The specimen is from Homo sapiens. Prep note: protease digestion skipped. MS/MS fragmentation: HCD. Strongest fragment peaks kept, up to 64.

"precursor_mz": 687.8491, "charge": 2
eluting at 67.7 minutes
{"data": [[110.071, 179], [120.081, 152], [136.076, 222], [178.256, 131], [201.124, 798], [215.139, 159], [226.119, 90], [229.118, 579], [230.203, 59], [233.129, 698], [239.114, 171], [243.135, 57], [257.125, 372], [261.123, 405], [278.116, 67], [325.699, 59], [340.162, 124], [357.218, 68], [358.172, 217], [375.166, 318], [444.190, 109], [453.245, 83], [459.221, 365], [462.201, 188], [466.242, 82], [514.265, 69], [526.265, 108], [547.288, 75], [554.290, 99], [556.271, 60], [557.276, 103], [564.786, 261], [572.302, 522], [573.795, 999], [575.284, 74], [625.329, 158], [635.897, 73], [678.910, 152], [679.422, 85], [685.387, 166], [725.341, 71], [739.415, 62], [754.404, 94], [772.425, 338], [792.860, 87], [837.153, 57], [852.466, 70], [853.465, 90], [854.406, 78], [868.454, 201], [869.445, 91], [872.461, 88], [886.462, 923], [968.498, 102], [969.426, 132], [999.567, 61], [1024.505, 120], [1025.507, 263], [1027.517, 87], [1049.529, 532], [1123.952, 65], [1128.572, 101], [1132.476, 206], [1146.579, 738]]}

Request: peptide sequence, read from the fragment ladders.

Precursor at m/z 687.8491 and 2+, hence neutral mass 1373.684 Da.

y ladder, read from the C-terminal end, beginning with water plus a proton (19.018):
y2 257.125: +238.107 = a gap that may be H + T (this step gives no order)
y3 358.172: +101.047 = T
y4 459.221: +101.049 = T
y5 572.302: +113.081 = L/I
y6 685.387: +113.085 = L/I
y7 772.425: +87.038 = S
y8 886.462: +114.037 = N
y9 1049.529: +163.067 = Y
y10 1146.579: +97.050 = P
The gap from the last y ion to the whole peptide (MH+) is 228.11, which corresponds to a gap that may be D + L/I, or E + V, or M + P (this step gives no order)

What the steps support is [228.11 Da]PYNSLLTT[238.107 Da]; they leave the rest open. L stands for leucine or isoleucine, which have the same mass.

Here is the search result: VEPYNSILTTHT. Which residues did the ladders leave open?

228.11: VE, 228.111 by calculation
238.107: HT, 238.107 by calculation
Total: 1373.683 Da calculated, 1373.684 Da from the precursor.

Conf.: firm, 99%
Peak labels:
| m/z | ion |
|---|---|
| 110.071 | imm. H |
| 136.076 | imm. Y |
| 201.124 | a2 |
| 215.139 | int. LT |
| 229.118 | b2 |
| 233.129 | int. PY-CO |
| 239.114 | y2-H2O |
| 257.125 | y2 |
| 261.123 | int. PY |
| 278.116 | int. YN |
| 340.162 | y3-H2O |
| 358.172 | y3 |
| 375.166 | int. PYN |
| 453.245 | int. LTTH |
| 459.221 | y4 |
| 462.201 | int. PYNS |
| 554.290 | y5-H2O |
| 564.786 | y10-H2O++ |
| 572.302 | y5 |
| 573.795 | y10++ |
| 575.284 | int. PYNSI |
| 685.387 | y6 |
| 754.404 | y7-H2O |
| 772.425 | y7 |
| 868.454 | y8-H2O |
| 886.462 | y8 |
| 1049.529 | y9 |
| 1128.572 | y10-H2O |
| 1146.579 | y10 |